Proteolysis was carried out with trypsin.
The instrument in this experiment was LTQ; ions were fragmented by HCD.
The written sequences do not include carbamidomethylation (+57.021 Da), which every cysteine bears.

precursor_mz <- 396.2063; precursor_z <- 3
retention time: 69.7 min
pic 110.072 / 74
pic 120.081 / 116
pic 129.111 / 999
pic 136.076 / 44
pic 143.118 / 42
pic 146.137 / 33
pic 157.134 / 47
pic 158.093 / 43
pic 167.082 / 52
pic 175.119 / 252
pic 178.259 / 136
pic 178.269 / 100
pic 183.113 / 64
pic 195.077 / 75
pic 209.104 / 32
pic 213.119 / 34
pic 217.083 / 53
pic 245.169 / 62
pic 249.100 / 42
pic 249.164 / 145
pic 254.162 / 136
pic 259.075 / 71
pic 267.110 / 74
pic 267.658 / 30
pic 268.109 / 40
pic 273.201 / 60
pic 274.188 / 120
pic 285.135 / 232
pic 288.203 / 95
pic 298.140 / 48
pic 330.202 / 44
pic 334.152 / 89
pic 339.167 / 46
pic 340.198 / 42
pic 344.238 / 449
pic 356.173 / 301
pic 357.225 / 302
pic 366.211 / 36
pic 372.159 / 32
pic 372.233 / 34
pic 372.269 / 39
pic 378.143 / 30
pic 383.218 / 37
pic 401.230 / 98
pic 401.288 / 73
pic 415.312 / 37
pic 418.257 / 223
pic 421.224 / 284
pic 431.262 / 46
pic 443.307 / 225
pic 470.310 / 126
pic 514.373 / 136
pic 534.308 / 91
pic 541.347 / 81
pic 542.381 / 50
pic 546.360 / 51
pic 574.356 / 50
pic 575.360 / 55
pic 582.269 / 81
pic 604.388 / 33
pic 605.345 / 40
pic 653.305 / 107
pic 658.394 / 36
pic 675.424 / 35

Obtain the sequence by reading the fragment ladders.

The uncharged mass of the precursor at m/z 396.2063 (3+) is 1185.597 Da.

y series (read from the C-terminus; start 19.018, water plus a proton):
y1 175.119: +156.101 = R
y2 274.188: +99.069 = V
y3 421.224: +147.036 = M(+15.99)
y4 534.308: +113.084 = L/I
y5 605.345: +71.037 = A
Subtracting the last y ion from MH+: 581.26 = a gap (residues unknown)

Stepping through the b ions from the N-terminus, beginning from a proton (1.007):
b2 285.135: +284.128 = a gap that fits F + H (order open)
b3 356.173: +71.038 = A
b5 582.269: +226.096 = a gap that fits E + P (order open)
b6 653.305: +71.036 = A

So far the sequence reads <gap 284.128>A<gap 226.096>ALM(+15.99)VR, with masses in place of the unread parts. Mass does not tell L from I, so L stands for either.

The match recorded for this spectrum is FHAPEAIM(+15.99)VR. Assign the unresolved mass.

FH accounts for the 284.128 gap (calc. 284.127).
PE accounts for the 226.096 gap (calc. 226.095).
Peptide mass: 1185.596 Da (calculated).

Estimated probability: 99%
Peak assignments: 175.119 y1; 274.188 y2; 421.224 y3; 534.308 y4; 267.658 y4++; 605.345 y5; 285.135 b2; 356.173 b3; 582.269 b5; 653.305 b6; 158.093 y1-NH3; 357.225 y3-CH4SO; 470.310 y4-CH4SO; 541.347 y5-CH4SO; 298.140 int APE; 110.072 H immonium; 120.081 F immonium